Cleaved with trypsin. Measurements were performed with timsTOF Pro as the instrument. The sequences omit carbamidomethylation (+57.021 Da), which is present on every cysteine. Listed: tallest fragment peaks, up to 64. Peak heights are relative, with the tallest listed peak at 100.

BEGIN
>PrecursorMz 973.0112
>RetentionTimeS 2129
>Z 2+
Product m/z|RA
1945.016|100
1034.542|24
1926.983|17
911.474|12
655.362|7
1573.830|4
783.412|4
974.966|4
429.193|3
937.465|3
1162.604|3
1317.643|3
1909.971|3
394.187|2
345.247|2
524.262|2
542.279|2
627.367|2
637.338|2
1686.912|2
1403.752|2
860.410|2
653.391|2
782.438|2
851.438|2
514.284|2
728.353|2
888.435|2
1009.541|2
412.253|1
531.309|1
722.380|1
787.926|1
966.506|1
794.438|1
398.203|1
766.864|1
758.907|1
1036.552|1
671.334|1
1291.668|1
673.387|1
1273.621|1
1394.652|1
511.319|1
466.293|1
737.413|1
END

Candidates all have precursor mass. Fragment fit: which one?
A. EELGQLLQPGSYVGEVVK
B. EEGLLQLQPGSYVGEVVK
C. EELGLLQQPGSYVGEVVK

Select C (EELGLLQQPGSYVGEVVK). Matched b and y fragment ions: 10 for A, 11 for B and 13 for C.

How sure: 0.99
Fragment matches:
y3	345.247
internal-GLLQ	412.253
b4	429.193
y5-NH3	514.284
b5-H2O	524.262
y5	531.309
b5	542.279
a6	627.367
b6-H2O	637.338
b6	655.362
y14(2+)	758.907
b7	783.412
b8	911.474
y10	1034.542
y11	1162.604
y12-NH3	1273.621
y13	1403.752
y15	1573.830
y16	1686.912
p	1945.016